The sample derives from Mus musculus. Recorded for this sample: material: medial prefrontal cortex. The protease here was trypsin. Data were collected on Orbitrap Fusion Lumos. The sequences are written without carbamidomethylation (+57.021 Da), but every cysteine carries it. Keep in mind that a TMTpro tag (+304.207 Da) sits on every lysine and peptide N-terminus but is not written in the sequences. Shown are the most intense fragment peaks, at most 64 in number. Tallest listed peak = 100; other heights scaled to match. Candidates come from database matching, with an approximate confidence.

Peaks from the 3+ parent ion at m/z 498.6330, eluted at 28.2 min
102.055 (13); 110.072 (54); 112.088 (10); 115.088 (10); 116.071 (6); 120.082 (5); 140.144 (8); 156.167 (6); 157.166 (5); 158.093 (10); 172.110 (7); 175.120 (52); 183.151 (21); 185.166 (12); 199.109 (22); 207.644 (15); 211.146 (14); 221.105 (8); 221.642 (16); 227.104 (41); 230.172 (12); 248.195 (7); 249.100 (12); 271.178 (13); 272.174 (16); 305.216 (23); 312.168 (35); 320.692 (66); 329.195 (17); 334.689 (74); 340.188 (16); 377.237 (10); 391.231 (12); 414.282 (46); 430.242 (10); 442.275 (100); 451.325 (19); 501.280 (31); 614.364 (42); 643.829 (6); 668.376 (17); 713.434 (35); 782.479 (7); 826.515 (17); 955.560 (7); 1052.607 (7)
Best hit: HPEIVIATPGR
Confidence in the match: very strong, 99%
Modified residues: only the fixed ones | Error: +5.7 ppm | Share of listed intensity explained: 71% | From protein: ATP-dependent RNA helicase DDX24 (Ddx24, Q9ESV0) | Protein positions: 437-447 | Neutral mass: 1492.877 Da | Order not fixed by the main ion series: P9-G10
Peak assignments:
102.055 E immonium
110.072 H immonium
112.088 R-NH3 immonium
158.093 y1-NH3
175.120 y1
199.109 internal TP
221.642 b1++
227.104 internal PE
305.216 intact tag
312.168 y3-NH3
329.195 y3
334.689 b3++
340.188 internal PEI
391.231 b4++
414.282 a1
430.242 y4
442.275 b1
501.280 y5
614.364 y6
668.376 b3
713.434 y7
826.515 y8
955.560 y9
1052.607 y10